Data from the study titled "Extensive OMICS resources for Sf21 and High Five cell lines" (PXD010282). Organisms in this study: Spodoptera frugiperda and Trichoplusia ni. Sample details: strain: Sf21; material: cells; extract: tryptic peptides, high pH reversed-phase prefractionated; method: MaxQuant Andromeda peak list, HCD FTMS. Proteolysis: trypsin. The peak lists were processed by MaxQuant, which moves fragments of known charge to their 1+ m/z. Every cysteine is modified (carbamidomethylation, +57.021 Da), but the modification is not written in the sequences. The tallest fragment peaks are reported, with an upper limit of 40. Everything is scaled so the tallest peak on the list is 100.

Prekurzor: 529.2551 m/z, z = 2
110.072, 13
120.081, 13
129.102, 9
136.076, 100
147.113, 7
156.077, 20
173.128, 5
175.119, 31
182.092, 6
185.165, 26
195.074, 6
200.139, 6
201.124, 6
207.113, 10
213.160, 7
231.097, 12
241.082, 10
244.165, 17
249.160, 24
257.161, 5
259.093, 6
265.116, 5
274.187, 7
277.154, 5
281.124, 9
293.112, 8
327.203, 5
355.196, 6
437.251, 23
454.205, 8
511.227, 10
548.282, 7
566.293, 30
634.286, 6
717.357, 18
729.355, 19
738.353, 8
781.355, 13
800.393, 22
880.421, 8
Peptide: IYFM[Oxidation]NEPK
Probability: 98%
Modifications: oxidation on M4 | Elemental formula: C49H72N10O14S | Monoisotopic mass: 1056.4950 Da | Matched intensity: 41% | Cleavages seen: 4 of 7 | Precursor neutral mass: 1056.496 Da | Order not shown by the fragments: I1-Y2, M4-E6
Peak assignments: 120.081 (imm. F) | 129.102 (y1-H2O) | 136.076 (imm. Y) | 147.113 (y1) | 244.165 (y2) | 249.160 (a2) | 277.154 (b2) | 355.196 (y3-H2O) | 634.286 (y5) | 717.357 (y6-CH4SO) | 781.355 (y6) | 880.421 (y7-CH4SO)